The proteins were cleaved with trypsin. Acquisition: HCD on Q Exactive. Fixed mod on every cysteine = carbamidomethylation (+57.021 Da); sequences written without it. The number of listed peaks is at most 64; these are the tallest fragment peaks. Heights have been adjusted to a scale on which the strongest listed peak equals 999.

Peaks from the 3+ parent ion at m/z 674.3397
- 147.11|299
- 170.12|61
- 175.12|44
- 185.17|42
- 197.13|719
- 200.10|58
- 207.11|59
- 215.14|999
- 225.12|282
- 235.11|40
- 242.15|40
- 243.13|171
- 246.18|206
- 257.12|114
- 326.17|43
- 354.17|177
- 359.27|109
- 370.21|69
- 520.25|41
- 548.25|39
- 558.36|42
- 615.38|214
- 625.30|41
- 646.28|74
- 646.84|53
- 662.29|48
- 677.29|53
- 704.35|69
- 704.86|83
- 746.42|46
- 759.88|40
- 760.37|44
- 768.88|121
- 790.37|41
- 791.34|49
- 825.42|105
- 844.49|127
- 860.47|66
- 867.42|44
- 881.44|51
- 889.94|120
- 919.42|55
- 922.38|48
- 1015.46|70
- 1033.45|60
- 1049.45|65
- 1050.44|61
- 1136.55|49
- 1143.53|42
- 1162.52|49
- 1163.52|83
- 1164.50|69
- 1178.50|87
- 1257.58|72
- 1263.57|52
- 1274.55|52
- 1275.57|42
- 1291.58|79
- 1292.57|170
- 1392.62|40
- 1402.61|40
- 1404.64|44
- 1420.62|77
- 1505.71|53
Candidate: EIELEDRFENMGAQLVK, confident
Bond coverage: 12 of 16 | Neutral mass: 2019.997 Da
Fragment annotation:
- y1, 147.11
- int AQ, 200.10
- a2, 215.14
- b2-H2O, 225.12
- int QL, 242.15
- b2, 243.13
- y2, 246.18
- int GAQ, 257.12
- b3-H2O, 354.17
- y3, 359.27
- int GAQL, 370.21
- int EDRF, 548.25
- y5, 558.36
- y6, 615.38
- y11++, 646.84
- y12++, 704.35
- y12++ iso1, 704.86
- y7, 746.42
- y13-H2O++, 759.88
- y13-NH3++, 760.37
- y13++, 768.88
- y14++, 825.42
- y8, 860.47
- b7-H2O, 867.42
- y15-NH3++, 881.44
- y15++, 889.94
- b9-H2O, 1143.53
- b10-H2O, 1257.58